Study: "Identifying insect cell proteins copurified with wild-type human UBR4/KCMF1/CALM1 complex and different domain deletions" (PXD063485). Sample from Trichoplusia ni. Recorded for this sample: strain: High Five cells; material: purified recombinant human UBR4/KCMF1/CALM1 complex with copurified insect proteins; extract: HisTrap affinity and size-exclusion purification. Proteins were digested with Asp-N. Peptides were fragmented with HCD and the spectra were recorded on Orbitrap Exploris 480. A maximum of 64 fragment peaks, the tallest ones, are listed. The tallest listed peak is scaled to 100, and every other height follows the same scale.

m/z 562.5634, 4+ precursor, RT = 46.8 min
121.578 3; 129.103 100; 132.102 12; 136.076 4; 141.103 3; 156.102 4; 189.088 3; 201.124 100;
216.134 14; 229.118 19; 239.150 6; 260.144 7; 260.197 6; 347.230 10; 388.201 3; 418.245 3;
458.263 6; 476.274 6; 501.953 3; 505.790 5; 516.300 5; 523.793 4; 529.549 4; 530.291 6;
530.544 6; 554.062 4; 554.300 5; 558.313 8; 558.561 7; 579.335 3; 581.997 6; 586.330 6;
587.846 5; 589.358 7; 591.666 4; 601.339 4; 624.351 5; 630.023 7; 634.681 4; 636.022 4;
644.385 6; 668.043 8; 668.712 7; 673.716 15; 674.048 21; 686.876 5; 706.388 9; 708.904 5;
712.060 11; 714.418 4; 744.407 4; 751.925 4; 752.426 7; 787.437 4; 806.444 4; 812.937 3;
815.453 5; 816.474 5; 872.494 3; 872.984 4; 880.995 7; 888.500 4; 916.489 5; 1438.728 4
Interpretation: DIMKQKSELKQSNKLESKL
Certainty: 0.99
PTMs: none
Elemental formula: C96H171N27O32S
Monoisotopic mass: 2246.2304 Da
Error: -2.6 ppm
Intensity explained: 51%
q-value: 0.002
Taxon: Trichoplusia ni
Specificity: one end was not made by the enzyme
Order not shown by the fragments: D1-I2, M3-Q5, Q11-K14
Fragment assignments: y1 (132.102), a2 (201.124), KS internal (216.134), b2 (229.118), MK internal (260.144), y2 (260.197), y3 (347.230), MKQ internal (388.201), y4-18 (458.263), y4 (476.274), y13^3 (501.953), MKQK internal (516.300), y9^2 (523.793), prec-17^4 (558.313), prec-17^4+i (558.561), y10-17^2 (579.335), y10^2 (587.846), y5 (589.358), b10^2 (601.339), y11^2 (644.385), y17^3 (673.716), y17^3+i (674.048), y12^2 (708.904), b6 (744.407), y13^2 (752.426), y14^2 (816.474)